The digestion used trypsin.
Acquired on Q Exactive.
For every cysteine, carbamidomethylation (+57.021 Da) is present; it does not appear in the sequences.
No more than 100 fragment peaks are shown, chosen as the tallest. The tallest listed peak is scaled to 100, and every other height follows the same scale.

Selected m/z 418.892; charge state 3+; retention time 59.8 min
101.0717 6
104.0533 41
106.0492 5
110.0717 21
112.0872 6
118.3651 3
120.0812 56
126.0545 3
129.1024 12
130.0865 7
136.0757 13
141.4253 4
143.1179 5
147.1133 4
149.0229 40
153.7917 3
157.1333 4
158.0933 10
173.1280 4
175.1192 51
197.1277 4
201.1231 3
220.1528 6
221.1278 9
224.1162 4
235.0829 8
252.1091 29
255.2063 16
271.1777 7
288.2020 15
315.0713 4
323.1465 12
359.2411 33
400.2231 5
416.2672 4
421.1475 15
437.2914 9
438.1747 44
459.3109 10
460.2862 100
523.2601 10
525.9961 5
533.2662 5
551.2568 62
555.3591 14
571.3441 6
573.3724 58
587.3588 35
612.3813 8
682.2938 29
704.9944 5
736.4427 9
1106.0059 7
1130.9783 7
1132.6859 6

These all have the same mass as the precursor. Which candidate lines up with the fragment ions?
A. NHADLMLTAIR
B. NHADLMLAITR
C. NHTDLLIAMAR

Pick A, NHADLMLTAIR. Matched ions (b and y): 10 for A, 8 for B and 2 for C.

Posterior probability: 99%
Fragment matches: 460.29: y4, 551.26: b5, 573.37: y5, 175.12: y1, 438.17: b4, 104.05: immonium M, 359.24: y3, 252.11: b2, 682.29: b6, 110.07: immonium H, 288.20: y2, 421.15: b4-NH3, 555.36: y5-H2O, 323.15: b3, 523.26: a5, 158.09: y1-NH3, 235.08: b2-NH3, 271.18: y2-NH3, 112.09: immonium R-NH3, 224.12: a2